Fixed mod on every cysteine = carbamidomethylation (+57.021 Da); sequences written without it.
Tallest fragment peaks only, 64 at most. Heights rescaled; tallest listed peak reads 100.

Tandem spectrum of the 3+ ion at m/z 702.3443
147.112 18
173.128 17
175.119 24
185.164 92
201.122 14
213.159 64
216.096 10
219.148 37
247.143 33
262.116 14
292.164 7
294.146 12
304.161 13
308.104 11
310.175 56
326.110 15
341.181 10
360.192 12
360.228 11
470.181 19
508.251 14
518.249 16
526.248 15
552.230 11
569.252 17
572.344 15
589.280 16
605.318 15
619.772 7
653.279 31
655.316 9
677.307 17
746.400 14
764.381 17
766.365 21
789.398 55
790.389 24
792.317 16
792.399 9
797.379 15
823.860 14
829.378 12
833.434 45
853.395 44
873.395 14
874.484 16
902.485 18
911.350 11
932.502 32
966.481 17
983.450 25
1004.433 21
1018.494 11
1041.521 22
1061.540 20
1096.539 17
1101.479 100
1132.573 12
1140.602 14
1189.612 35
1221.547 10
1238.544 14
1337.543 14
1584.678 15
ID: LVFVFNFHPNNSYTDYK
Posterior probability: 99%
Monoisotopic mass: 2104.0054 Da
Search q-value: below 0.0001
Protein match: 1,4-alpha-glucan branching enzyme (MEDL_23370, A0A8S3RKR2)
Protein positions: 610-626
Species: Mytilus edulis
Order taken from the database: L1-V2, F5-F7, N10-Y13, T14-D15
Fragment ions:
147.112  y1
185.164  a2
213.159  b2
292.164  y2-H2O
310.175  y2
360.228  b3
508.251  int FVFN
526.248  y4
619.772  y10++
790.389  b13++
823.860  y13++
873.395  y14++
1004.433  y8
1101.479  y9
1238.544  y10

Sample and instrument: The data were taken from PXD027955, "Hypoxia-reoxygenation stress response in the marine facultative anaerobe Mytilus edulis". This sample is of Mytilus edulis origin. The study tests how isolated mitochondria of the blue mussel respond to acute hypoxia-reoxygenation stress (10 min anoxia then 15 min reoxygenation) compared with normoxic controls. Enriched mitochondrial phosphoproteins were analysed by label-free LC-MS/MS in five biological replicates per condition. The peptides come from proteins digested with trypsin. Instrument used: Q Exactive.